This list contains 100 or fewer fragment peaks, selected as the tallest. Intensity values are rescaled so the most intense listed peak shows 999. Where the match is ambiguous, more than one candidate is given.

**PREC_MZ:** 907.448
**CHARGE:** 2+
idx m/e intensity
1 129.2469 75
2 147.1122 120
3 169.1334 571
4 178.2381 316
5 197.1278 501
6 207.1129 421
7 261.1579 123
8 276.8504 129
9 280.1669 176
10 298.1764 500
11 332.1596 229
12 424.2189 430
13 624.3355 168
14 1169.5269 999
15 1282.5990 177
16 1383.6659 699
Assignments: y1 +K = 147.1122, y2 +N = 261.1579, y3 +Y = 424.2189, y5 +SI = 624.3355, y10 = 1169.5269, y11 +I = 1282.5990, y12 +T = 1383.6659, b3 +SFP = 332.1596, a2 = 207.1129, int(PV-CO) = 169.1334, int(PV) = 197.1278, int(PVT-H2O) = 280.1669, int(PVT) = 298.1764
ID: SFPVTIDDTVDSIYNK
Certainty: 99%
Other possibilities: n/a
Theoretical neutral mass: 1812.8782 Da
Share of listed intensity explained: 91%
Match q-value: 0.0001
Protein match: 10-formyltetrahydrofolate dehydrogenase (LOC113502774, A0A7E5WHS5)
Position in protein: 165-180
Protein's organism: Trichoplusia ni
Measured neutral mass: 1812.881 Da
Stretches of unproven order: S1-P3, D7-D11, S12-I13

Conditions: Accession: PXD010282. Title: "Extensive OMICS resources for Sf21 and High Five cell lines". Species in the dataset: Spodoptera frugiperda and Trichoplusia ni. Conditions of this sample: strain: High Five; material: cells; extract: tryptic peptides, high pH reversed-phase prefractionated; method: MaxQuant Andromeda peak list, HCD FTMS. Proteolysis: trypsin. Peaks come from MaxQuant's processed lists, in which most multiply charged fragments are given as 1+.